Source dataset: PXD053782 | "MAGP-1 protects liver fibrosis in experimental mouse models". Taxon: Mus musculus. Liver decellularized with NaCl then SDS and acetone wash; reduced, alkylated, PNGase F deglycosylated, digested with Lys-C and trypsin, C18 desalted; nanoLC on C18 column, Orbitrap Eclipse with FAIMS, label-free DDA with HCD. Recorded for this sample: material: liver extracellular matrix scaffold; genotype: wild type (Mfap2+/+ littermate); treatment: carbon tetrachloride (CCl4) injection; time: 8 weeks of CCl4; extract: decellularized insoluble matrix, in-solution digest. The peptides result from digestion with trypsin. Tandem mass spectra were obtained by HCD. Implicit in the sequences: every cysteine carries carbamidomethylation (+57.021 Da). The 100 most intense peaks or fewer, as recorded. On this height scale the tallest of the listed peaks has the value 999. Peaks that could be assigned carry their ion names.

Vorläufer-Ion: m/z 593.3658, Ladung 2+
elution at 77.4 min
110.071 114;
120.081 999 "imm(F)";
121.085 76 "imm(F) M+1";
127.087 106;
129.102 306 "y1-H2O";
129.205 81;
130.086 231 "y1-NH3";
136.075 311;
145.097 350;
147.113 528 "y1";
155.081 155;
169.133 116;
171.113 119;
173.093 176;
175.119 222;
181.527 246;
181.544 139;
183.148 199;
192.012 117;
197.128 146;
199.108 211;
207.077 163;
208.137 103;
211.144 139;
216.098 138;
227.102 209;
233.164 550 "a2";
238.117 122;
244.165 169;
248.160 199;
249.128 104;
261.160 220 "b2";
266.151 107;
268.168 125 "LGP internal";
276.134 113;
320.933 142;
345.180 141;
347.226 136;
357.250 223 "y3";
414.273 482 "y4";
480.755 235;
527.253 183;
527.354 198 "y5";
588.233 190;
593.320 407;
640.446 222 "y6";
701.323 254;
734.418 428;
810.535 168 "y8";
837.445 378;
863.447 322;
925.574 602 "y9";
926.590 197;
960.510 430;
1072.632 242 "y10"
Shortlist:
1. LFDGLILGPLK, 0.99
Molecular formula: C58H96N12O14; Calculated monoisotopic mass: 1184.7169 Da; Precursor mass error: +0.1 ppm; Share of listed intensity explained: 40%; Bond coverage: 8 of 10; Protein's organism: Mus musculus; Measured neutral mass: 1184.717 Da